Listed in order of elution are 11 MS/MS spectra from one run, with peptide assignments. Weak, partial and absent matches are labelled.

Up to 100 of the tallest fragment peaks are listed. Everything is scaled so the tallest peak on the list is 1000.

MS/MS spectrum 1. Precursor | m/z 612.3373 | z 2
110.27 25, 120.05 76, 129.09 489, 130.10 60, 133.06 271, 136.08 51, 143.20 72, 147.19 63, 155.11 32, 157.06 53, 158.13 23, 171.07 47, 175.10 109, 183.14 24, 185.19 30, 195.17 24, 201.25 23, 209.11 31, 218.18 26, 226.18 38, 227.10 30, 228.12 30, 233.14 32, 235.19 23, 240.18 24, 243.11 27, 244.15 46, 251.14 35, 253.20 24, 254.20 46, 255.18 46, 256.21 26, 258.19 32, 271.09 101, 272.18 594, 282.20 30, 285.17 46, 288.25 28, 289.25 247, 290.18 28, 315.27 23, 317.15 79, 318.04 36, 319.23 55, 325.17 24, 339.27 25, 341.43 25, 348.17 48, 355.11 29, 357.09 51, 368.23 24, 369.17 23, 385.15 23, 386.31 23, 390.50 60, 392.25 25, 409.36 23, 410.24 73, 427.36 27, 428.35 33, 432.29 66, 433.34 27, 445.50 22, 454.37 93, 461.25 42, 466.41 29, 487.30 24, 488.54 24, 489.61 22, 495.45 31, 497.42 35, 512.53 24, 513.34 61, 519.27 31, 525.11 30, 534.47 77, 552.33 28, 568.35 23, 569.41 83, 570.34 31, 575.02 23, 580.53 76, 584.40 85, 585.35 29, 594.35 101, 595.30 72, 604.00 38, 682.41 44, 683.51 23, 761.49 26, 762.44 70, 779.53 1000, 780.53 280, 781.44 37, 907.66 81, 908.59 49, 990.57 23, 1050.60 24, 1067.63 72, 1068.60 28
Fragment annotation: y1 +R = 175.10 | y3 +GS = 319.23 | y4 +L = 432.29 | y5 +H = 569.41 | y6 +L = 682.41 | y7 +P = 779.53 | y8 +K = 907.66 | y8²⁺ = 454.37 | y9 +C[+57.0215] = 1067.63 | b3 +GVC[+57.0215] = 317.15 | y2-H2O = 244.15 | y5-NH3 = 552.33 | y7-H2O = 761.49 | y7-NH3 = 762.44 | y9-NH3 = 1050.60 | a2 = 129.09 | a3 = 289.25 | y4 13C = 433.34 | y5 13C = 570.34 | y6 13C = 683.51 | y7 13C = 780.53 | y8 13C = 908.59 | y9 13C = 1068.60
Peptide matches: {"GVC[+57.0215]KPLHLGSR": 0.99}
Calculated mass: 1222.6605 Da
Cleavages seen: 8 of 10
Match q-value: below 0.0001
Order taken from the database: G1-V2, G9-S10

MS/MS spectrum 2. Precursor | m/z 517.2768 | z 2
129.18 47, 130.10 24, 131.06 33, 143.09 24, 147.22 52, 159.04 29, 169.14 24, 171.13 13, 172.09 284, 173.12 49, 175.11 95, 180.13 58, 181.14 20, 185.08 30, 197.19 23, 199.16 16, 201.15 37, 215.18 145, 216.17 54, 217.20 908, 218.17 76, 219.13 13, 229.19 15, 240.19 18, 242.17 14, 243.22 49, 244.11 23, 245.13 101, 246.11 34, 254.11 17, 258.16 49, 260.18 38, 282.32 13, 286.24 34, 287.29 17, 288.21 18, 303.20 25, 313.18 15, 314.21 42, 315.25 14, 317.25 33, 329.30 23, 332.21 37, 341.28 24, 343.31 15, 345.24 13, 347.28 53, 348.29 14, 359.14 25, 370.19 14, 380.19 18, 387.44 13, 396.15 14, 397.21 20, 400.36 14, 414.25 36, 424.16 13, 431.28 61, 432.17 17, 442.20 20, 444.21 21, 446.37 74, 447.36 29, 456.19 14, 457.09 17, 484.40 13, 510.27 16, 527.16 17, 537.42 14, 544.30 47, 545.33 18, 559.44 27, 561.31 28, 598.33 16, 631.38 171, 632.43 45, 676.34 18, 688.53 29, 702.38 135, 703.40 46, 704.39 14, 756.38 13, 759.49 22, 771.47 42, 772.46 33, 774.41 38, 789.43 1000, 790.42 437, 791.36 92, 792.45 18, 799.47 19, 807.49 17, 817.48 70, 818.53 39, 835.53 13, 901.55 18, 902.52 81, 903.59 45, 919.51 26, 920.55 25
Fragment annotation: y1 +R = 175.11 | y2 +Q = 303.20 | y3 +Q = 431.28 | y4 +L = 544.30 | y5 +S = 631.38 | y6 +A = 702.38 | y7 +S = 789.43 | y8 +I = 902.52 | b2 +MI = 245.13 | b3 +S = 332.21 | y2-NH3 = 286.24 | y3-NH3 = 414.25 | y7-H2O = 771.47 | b3-H2O = 314.21 | a2 = 217.20 | y3 13C = 432.17 | y4 13C = 545.33 | y5 13C = 632.43 | y7 13C = 790.42 | y8 13C = 903.59
Peptide matches: {"MISASLQQR": 0.99}
Calculated mass: 1032.5386 Da
Cleavages seen: 8 of 8
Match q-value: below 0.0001
Order taken from the database: none

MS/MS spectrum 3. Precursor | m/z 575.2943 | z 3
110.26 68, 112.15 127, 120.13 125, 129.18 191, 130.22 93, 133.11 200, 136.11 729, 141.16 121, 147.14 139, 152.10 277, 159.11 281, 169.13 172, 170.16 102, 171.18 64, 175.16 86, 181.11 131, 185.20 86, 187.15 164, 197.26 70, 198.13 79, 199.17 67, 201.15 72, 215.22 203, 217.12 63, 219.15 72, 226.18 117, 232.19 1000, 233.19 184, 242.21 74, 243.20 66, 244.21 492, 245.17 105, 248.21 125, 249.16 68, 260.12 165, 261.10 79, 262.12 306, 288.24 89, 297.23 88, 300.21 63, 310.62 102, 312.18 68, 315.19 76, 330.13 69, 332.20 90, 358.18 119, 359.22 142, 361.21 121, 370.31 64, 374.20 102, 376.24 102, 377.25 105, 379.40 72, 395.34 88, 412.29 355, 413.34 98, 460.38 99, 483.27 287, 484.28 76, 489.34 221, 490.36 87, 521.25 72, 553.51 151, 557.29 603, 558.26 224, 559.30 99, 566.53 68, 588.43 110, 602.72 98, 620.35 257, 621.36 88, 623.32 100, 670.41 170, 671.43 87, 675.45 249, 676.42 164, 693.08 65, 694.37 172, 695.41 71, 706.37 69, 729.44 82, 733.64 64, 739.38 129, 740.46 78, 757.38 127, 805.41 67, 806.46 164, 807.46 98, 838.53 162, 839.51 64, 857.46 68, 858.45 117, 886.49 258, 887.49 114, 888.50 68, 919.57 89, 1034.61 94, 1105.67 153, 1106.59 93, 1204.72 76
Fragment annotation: y1 +K = 147.14 | y2 +T = 248.21 | y3 +Q = 376.24 | y4 +I = 489.34 | y5 +V = 588.43 | y6 +S = 675.45 | y7 +Y = 838.53 | b2 +RM = 288.24 | b5 +PGD = 557.29 | b7 +LS = 757.38 | b7²⁺ = 379.40 | b8 +E = 886.49 | y3-NH3 = 359.22 | b7-H2O²⁺ = 370.31 | a2 = 260.12 | a1 or y1-H2O = 129.18 | b6 or y12²⁺ = 670.41 | Y immonium = 136.11 | y4 13C = 490.36 | b5 13C = 558.26 | y7 13C = 839.51 | b8 13C = 887.49
Peptide matches: {"RMPGDLSEYSVIQTK": 0.99}
Calculated mass: 1722.8611 Da
Cleavages seen: 10 of 14
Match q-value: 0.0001
Order taken from the database: R1-M2, P3-D5, L6-S7

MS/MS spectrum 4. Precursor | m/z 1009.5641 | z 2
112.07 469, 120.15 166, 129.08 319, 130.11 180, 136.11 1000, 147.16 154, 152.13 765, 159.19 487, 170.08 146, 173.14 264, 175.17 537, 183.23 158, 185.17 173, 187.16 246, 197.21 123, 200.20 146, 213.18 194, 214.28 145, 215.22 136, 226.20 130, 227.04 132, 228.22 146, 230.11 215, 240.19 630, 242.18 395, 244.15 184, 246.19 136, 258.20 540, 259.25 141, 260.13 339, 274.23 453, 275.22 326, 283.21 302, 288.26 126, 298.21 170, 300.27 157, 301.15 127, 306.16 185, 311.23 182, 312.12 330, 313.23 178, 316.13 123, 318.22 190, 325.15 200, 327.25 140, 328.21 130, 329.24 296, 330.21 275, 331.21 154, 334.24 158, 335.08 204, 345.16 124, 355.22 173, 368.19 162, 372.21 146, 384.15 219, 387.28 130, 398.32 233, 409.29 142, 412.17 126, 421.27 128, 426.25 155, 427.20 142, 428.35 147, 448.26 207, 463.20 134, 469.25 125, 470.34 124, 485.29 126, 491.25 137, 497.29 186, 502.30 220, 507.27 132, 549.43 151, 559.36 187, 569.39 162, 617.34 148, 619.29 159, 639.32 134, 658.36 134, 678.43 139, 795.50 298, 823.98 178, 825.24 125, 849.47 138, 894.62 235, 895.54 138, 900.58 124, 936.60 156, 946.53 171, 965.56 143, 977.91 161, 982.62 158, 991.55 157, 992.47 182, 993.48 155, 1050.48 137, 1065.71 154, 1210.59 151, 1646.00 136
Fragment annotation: y1 +R = 175.17 | y2 +V = 274.23 | y4 +NN = 502.30 | y5 +G = 559.36 | y6 +V = 658.36 | y7 +H = 795.50 | y8 +V = 894.62 | y15 = 1646.00 | b2 +TA = 173.14 | b3 +S = 260.13 | b5 +IP = 470.34 | y4-NH3 = 485.29 | b3-H2O = 242.18 | b4-H2O = 355.22 | y8 13C = 895.54
Peptide matches: {"TASIPINSNLIVHVGNNVR": 0.90}
Calculated mass: 2017.1069 Da
Cleavages seen: 11 of 18
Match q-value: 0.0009
Order taken from the database: T1-A2, I6-I11

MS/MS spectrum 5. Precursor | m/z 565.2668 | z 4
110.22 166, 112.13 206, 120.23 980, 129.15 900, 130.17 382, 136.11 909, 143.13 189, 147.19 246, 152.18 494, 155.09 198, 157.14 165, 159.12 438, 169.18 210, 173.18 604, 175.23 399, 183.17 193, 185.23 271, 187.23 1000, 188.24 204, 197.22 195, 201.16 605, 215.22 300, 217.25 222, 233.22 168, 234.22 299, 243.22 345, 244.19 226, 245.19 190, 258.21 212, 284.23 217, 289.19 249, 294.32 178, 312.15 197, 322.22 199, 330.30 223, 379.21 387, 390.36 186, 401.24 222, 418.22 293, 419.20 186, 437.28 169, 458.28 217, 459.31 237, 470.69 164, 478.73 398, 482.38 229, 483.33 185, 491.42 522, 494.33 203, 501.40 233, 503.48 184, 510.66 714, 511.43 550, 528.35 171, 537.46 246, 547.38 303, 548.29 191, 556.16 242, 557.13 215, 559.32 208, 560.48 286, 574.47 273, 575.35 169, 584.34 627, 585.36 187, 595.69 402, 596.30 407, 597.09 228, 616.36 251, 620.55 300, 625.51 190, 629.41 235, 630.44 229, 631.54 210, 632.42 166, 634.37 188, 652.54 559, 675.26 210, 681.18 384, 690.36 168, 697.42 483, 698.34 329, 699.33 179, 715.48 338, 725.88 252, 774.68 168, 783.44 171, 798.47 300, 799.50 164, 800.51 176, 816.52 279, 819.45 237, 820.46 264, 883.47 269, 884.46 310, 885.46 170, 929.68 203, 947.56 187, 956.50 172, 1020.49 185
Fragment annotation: y1 +R = 175.23 | y2 +H = 312.15 | y5 +SNA = 584.34 | y6 +L = 697.42 | y7 +T = 798.47 | b2 +AE = 201.16 | b4 +AE = 401.24 | b6 +KW = 715.48 | b9²⁺ +MDW = 574.47 | b2-H2O = 183.17 | a2 = 173.18 | y15²⁺ or b16-H2O²⁺ = 929.68 | H immonium = 110.22 | W immonium = 159.12 | y5 13C = 585.36 | y7 13C = 799.50
Peptide matches: {"AEAEKWMDWANQTLSNAHR": 0.99}
Calculated mass: 2257.0334 Da
Cleavages seen: 9 of 18
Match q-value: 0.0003
Order taken from the database: A1-E2, A3-E4, K5-W6, M7-W9, A10-Q12, S15-A17

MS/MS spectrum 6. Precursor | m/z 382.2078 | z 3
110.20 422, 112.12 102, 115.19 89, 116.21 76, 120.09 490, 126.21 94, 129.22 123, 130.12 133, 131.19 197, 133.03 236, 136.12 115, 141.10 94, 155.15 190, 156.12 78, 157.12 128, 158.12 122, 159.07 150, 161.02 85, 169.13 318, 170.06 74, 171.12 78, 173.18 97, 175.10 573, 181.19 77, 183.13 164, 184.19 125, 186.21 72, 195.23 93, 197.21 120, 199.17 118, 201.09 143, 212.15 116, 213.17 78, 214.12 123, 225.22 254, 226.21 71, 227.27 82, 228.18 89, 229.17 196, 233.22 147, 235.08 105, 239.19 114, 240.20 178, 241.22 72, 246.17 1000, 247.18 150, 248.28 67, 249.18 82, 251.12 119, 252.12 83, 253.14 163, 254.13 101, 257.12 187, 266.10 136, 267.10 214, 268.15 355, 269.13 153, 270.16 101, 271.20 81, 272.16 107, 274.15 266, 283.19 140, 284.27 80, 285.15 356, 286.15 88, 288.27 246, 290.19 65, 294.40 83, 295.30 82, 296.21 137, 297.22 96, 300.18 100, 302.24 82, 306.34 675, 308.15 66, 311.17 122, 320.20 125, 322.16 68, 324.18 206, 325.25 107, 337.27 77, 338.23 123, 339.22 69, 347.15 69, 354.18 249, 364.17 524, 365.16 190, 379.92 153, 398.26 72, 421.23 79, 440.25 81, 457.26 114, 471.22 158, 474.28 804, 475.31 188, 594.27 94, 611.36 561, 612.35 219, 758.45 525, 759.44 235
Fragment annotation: y1 +R = 175.10 | y2 +L = 288.27 | y3 +W = 474.28 | y4 +H = 611.36 | y4²⁺ = 306.34 | y5 +F = 758.45 | y5²⁺ = 379.92 | b2 +LC[+57.0215] = 274.15 | y1-H2O = 157.12 | y3-NH3 = 457.26 | a2 = 246.17 | H immonium = 110.20 | F immonium = 120.09 | W immonium = 159.07 | y3 13C = 475.31 | y4 13C = 612.35 | y5 13C = 759.44
Peptide matches: {"LC[+57.0215]LFHWLR": 0.99}
Calculated mass: 1143.6012 Da
Cleavages seen: 6 of 7
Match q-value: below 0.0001
Order taken from the database: L1-C2

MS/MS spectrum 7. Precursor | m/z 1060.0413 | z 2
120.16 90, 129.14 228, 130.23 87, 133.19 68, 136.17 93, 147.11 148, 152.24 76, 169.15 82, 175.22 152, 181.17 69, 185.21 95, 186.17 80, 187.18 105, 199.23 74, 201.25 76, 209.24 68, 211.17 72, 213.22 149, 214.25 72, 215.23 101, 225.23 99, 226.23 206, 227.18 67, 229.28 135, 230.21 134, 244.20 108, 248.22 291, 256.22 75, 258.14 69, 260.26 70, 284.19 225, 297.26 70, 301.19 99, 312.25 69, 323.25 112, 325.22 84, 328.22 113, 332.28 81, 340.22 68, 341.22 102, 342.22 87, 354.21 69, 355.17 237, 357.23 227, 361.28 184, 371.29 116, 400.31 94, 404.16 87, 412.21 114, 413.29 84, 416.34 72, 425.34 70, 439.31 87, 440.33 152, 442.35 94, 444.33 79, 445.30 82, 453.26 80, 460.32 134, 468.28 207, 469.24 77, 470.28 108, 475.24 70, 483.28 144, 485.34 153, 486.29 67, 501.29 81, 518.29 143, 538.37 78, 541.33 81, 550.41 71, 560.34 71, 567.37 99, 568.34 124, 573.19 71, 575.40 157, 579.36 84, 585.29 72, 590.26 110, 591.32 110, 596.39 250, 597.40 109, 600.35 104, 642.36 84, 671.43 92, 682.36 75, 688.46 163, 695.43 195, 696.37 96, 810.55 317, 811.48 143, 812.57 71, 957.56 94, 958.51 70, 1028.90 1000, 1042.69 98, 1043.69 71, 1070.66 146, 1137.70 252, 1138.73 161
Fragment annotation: y1 +K = 147.11 | y2 +T = 248.22 | y3 +I = 361.28 | y4 +V = 460.32 | y5 +D = 575.40 | b2 +KP = 226.23 | b3 +D = 341.22 | b4 +A = 412.21 | b5 +A = 483.28 | b6 +L = 596.39 | b7 +V = 695.43 | b8 +D = 810.55 | b9 +F = 957.56 | b10 +L = 1070.66 | y1-H2O = 129.14 | y4-H2O = 442.35 | b2-NH3 = 209.24 | b3-H2O = 323.25 | b6-NH3 = 579.36 | a6 = 568.34 | F immonium = 120.16 | b6 13C = 597.40 | b7 13C = 696.37 | b8 13C = 811.48 | b9 13C = 958.51
Peptide matches: {"KPDAALVDFLC[+57.0215]ENADVITK": 0.99}
Calculated mass: 2118.0667 Da
Cleavages seen: 14 of 18
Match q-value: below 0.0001
Order taken from the database: K1-P2, C11-A14

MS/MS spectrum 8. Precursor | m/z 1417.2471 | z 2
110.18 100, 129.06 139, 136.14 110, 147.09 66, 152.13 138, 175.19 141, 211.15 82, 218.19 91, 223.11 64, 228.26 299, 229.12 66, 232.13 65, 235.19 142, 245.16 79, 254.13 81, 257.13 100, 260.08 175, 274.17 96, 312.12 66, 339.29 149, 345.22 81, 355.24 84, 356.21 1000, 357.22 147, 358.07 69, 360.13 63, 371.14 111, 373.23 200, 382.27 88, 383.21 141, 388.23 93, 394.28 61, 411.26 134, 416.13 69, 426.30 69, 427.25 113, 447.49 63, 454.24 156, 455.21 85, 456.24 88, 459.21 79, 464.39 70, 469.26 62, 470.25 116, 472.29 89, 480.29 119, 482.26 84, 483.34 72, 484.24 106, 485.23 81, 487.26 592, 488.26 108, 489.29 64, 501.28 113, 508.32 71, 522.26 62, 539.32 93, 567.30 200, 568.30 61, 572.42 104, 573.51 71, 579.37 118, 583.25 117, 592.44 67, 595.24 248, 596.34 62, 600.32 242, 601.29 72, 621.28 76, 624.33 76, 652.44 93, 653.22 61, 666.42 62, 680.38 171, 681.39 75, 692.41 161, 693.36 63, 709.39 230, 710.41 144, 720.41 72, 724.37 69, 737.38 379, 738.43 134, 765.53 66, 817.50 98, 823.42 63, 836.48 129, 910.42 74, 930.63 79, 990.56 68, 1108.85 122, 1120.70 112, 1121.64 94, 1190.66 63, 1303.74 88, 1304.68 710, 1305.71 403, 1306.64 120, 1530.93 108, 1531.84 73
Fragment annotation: y1 +R = 175.19 | y4 +SAM = 464.39 | y5 +M = 595.24 | y6 +E = 724.37 | y7 +V = 823.42 | y8 +S = 910.42 | y10 +PI = 1120.70 | y12 +PS = 1304.68 | y14 +LL = 1530.93 | b2 +VQ = 228.26 | b3 +Q = 356.21 | b4 +M = 487.26 | b5 +I = 600.32 | b6 +H = 737.38 | b9 +PGV = 990.56 | b11 +EA = 1190.66 | b12 +L = 1303.74 | y3-NH3 = 360.13 | b2-NH3 = 211.15 | b3-NH3 = 339.29 | b4-H2O = 469.26 | b4-NH3 = 470.25 | b5-NH3 = 583.25 | b6-NH3 = 720.41 | b7-NH3 = 817.50 | a4 = 459.21 | a5 = 572.42 | a6 or y13²⁺ = 709.39 | H immonium = 110.18 | b3 13C = 357.22 | b4 13C = 488.26 | y5 13C = 596.34 | b5 13C = 601.29 | b6 13C = 738.43 | y10 13C = 1121.64 | y12 13C = 1305.71 | y14 13C = 1531.84
Peptide matches: {"VQQMIHPGVEALLLPSPISVEMSAMR": 0.99}
Calculated mass: 2832.4700 Da
Cleavages seen: 16 of 25
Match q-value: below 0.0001
Order taken from the database: V1-Q2, P7-V9, E10-A11, P15-S16, P17-I18, S23-M25

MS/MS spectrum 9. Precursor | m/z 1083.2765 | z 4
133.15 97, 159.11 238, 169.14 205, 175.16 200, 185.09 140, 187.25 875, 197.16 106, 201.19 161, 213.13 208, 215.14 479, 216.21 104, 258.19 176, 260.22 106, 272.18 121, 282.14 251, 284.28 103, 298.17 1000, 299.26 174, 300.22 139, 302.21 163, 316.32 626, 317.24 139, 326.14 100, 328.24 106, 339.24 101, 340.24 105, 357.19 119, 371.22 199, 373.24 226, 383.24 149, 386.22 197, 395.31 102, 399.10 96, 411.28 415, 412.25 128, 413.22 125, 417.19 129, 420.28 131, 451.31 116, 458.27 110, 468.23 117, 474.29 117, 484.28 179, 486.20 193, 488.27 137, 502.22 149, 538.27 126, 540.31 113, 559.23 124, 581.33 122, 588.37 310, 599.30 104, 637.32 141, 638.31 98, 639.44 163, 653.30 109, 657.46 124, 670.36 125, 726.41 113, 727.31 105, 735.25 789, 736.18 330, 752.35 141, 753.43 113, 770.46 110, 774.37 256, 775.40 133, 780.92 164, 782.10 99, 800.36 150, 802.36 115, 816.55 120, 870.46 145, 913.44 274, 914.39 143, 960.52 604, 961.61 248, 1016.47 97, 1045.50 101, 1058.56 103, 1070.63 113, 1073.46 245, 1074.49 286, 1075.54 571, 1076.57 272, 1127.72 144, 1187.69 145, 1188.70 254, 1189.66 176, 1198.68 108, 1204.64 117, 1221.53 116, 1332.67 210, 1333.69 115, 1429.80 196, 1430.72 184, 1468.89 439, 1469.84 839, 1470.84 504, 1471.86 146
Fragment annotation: y1 +R = 175.16 | y3 +LY = 451.31 | y5 +SV = 637.32 | y6 +H = 774.37 | y8 +GE = 960.52 | y9 +N = 1074.49 | y10 +L = 1187.69 | y13 +PAL = 1468.89 | y13²⁺ = 735.25 | b2 +TL = 215.14 | b3 +T = 316.32 | b9 = 1016.47 | b2-H2O = 197.16 | b3-H2O = 298.17 | b4-H2O = 411.28 | a2 = 187.25 | W immonium = 159.11 | b4-H2O 13C = 412.25 | y6 13C = 775.40 | y8 13C = 961.61
Peptide matches: {"TLTIPC[+57.0215]KSDPDLC[+57.0215]MQLDAWDAETSIPALLNGEHSVLYR": 0.90}
Calculated mass: 4329.0756 Da
Cleavages seen: 11 of 37
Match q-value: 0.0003
Order taken from the database: T1-L2, I4-D9, P10-I25, P26-L28, G31-E32, S34-V35, L36-Y37

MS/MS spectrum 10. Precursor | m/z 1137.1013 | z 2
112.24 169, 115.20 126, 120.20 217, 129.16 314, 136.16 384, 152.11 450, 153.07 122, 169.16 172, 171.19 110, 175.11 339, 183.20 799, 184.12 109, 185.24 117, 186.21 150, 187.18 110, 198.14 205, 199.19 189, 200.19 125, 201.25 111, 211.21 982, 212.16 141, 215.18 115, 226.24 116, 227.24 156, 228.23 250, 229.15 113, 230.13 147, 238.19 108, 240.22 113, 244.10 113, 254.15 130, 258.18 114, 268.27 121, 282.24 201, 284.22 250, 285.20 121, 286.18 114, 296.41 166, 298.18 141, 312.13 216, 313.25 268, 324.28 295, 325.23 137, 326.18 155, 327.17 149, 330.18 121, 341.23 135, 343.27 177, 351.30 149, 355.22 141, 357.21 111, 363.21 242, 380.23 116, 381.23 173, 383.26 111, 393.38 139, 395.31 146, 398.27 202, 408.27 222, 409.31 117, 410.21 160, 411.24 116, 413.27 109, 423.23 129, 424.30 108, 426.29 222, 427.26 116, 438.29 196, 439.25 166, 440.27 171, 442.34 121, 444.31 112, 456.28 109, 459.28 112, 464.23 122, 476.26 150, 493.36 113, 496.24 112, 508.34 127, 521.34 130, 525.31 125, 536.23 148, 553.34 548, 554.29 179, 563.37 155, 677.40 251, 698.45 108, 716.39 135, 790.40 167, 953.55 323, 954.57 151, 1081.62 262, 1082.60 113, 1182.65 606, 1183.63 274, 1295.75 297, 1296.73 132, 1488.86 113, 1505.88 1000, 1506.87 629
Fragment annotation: y1 +R = 175.11 | y3 +GM = 363.21 | y4 +L = 476.26 | y5 +S = 563.37 | y6 +N = 677.40 | y7 +I = 790.40 | y8 +Y = 953.55 | y9 +Q = 1081.62 | y10 +T = 1182.65 | y11 +L = 1295.75 | y13 +PL = 1505.88 | b4 = 313.25 | b5 +L = 426.29 | y4-NH3 = 459.28 | y13-NH3 = 1488.86 | b3-H2O = 198.14 | b5-H2O = 408.27 | b6-H2O = 521.34 | a5 = 398.27 | Y immonium = 136.16 | y8 13C = 954.57 | y9 13C = 1082.60 | y10 13C = 1183.63 | y11 13C = 1296.73 | y13 13C = 1506.87
Peptide matches: {"GSAPLINDPLLTQYINSLGMR": 0.99}
Calculated mass: 2272.1886 Da
Cleavages seen: 13 of 20
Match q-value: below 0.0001
Order taken from the database: G1-P4, I6-D8, P9-L10, G19-M20

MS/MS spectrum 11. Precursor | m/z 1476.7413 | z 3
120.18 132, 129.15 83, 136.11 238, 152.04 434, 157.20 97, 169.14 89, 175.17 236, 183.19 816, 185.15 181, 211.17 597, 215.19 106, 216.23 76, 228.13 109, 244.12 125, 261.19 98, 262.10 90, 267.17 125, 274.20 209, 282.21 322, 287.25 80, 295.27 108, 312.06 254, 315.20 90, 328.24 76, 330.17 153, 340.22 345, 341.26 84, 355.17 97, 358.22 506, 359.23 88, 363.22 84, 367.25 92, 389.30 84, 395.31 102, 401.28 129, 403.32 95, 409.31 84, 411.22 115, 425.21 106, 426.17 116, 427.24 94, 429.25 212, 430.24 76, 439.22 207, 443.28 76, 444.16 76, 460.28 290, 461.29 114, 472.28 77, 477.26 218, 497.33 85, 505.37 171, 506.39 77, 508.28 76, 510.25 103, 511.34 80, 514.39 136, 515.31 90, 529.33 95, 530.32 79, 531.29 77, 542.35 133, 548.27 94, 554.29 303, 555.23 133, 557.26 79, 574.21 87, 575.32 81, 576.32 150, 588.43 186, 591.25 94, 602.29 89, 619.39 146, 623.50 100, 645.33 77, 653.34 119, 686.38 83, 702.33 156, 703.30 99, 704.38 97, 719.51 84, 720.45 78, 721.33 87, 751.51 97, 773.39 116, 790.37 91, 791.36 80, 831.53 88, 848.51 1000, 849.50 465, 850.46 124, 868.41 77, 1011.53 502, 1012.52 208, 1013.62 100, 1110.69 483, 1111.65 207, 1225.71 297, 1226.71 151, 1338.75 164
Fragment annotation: y1 +R = 175.17 | y2 +V = 274.20 | y3 +E = 403.32 | y4 +G = 460.28 | y5 +K = 588.43 | y6 +Y = 751.51 | y7 +P = 848.51 | y8 +Y = 1011.53 | y9 +V = 1110.69 | y10 +D = 1225.71 | y11 +I = 1338.75 | y12²⁺ +V = 719.51 | b2 +IA = 185.15 | b3 +P = 282.21 | b4 +I = 395.31 | b5 +F = 542.35 | y4-NH3 = 443.28 | a2 = 157.20 | a5 = 514.39 | F immonium = 120.18 | Y immonium = 136.11 | y4 13C = 461.29 | y7 13C = 849.50 | y8 13C = 1012.52 | y9 13C = 1111.65 | y10 13C = 1226.71
Peptide matches: {"IAPIFFNTMEDAGALPIEVDVSNLNM[+15.9949]GDVIDVYPYKGEVR": 0.60, "IAPIFFNTM[+15.9949]EDAGALPIEVDVSNLNMGDVIDVYPYKGEVR": 0.30}
The fragments leave the site open.

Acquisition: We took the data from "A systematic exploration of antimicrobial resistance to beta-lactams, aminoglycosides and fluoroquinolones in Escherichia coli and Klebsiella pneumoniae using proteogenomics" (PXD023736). The sample is from Escherichia coli. The proteins had been digested by trypsin. These are HCD spectra acquired on Orbitrap Fusion Lumos. Low-resolution MS/MS; allow 0.5 m/z on fragment masses.